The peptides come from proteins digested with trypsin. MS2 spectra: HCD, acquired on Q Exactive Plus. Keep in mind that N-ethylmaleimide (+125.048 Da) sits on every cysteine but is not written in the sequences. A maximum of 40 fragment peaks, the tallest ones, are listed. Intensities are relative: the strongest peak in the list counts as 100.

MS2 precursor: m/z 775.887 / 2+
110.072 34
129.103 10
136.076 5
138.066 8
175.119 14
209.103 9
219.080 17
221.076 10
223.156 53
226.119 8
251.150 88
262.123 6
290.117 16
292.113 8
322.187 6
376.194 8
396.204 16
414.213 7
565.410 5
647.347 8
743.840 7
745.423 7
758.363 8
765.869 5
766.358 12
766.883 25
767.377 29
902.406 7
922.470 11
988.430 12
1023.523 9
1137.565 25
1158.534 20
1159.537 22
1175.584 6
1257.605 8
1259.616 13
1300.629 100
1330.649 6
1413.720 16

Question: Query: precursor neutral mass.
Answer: M = (m/z − 1.00728) × 2 = 1549.759 Da.

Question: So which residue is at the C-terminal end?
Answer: Arginine, R.

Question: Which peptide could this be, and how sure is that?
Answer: HLYNTFQTAVSNR
Confidence: high
Next best: none close

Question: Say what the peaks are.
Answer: 110.072 Imm-H, 136.076 Imm-Y, 175.119 y1, 223.156 a2, 251.150 b2, 376.194 y3, 396.204 b3-H2O, 414.213 b3, 647.347 y6, 758.363 b6-H2O, 766.883 parent-H2O(2+), 767.377 parent-NH3(2+), 922.470 y8, 1023.523 y9, 1137.565 y10, 1175.584 b10, 1300.629 y11, 1413.720 y12

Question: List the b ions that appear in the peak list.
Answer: b2, b3 and b10.

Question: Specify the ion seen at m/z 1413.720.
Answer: The identity of the m/z 1413.720 peak is y12: the last 12 residues (LYNTFQTAVSNR), charge 1+.

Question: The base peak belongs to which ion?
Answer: mz=1300.629; ion=y11; description=the last 11 residues (YNTFQTAVSNR), charge 1+